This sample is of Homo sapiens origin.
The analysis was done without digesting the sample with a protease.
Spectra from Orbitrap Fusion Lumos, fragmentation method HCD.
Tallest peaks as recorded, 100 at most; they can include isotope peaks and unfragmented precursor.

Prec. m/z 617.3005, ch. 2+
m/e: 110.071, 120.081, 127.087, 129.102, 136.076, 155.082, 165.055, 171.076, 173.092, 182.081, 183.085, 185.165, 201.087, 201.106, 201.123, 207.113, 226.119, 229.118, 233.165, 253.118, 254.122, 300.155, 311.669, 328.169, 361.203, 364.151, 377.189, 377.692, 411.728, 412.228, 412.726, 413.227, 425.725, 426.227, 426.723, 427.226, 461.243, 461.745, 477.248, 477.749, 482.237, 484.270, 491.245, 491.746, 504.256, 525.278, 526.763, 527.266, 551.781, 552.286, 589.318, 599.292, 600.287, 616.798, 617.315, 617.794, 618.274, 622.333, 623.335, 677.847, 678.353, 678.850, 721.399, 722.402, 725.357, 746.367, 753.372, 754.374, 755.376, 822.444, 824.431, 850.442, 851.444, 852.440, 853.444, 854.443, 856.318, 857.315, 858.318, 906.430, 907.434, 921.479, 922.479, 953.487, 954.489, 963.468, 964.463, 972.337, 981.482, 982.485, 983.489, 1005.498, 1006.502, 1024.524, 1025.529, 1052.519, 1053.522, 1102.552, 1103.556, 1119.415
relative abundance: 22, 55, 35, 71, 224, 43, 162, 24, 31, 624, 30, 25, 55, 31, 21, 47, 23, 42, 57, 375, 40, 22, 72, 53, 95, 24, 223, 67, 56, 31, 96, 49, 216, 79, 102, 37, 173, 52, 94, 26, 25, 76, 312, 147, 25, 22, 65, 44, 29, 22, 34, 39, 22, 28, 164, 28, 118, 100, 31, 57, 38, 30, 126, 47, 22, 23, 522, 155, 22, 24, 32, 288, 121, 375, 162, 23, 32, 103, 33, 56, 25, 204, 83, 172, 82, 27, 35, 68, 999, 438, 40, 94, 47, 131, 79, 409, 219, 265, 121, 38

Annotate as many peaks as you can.
y1 = 182.08, y2 = 253.12, y8 = 906.43, y9 = 1005.50, y10 = 1102.55, y10(2+) = 551.78, b3 = 328.17, b4 = 484.27, b7 = 753.37, b7(2+) = 377.19, b8 = 852.44, b8(2+) = 426.72, b9 = 981.48, b9(2+) = 491.25, b10 = 1052.52, b10(2+) = 526.76, y3-H2O = 364.15, b9-H2O = 963.47, b9-NH3 = 964.46, b9-H2O(2+) = 482.24, a2 = 201.11, a9 = 953.49, a10 = 1024.52, internal GP-CO = 127.09, internal GP = 155.08, internal EA-CO = 173.09, internal EA = 201.09, internal VE-CO = 201.12, internal VE = 229.12, internal VEA = 300.16, internal PVRGPD = 622.33, imm. Y = 136.08, y1 iso1 = 183.09, y2 iso1 = 254.12, b7(2+) iso1 = 377.69, b8(2+) iso1 = 427.23, b9(2+) iso1 = 491.75, b10(2+) iso1 = 527.27, y10(2+) iso1 = 552.29, internal PVRGPD iso1 = 623.34, b7 iso1 = 754.37, b7 iso2 = 755.38, b8 iso1 = 853.44, b8 iso2 = 854.44, y8 iso1 = 907.43, a9 iso1 = 954.49, b9 iso1 = 982.49, b9 iso2 = 983.49, y9 iso1 = 1006.50, a10 iso1 = 1025.53, b10 iso1 = 1053.52, y10 iso1 = 1103.56

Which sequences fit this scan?
MPVRGPDVEAY (99%)

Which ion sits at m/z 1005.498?
That peak, m/z 1005.498, is y9: the last 9 residues (VRGPDVEAY), charge 1+.

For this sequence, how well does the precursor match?
Referenced to the computed m/z of 617.3003, the error is +0.4 ppm.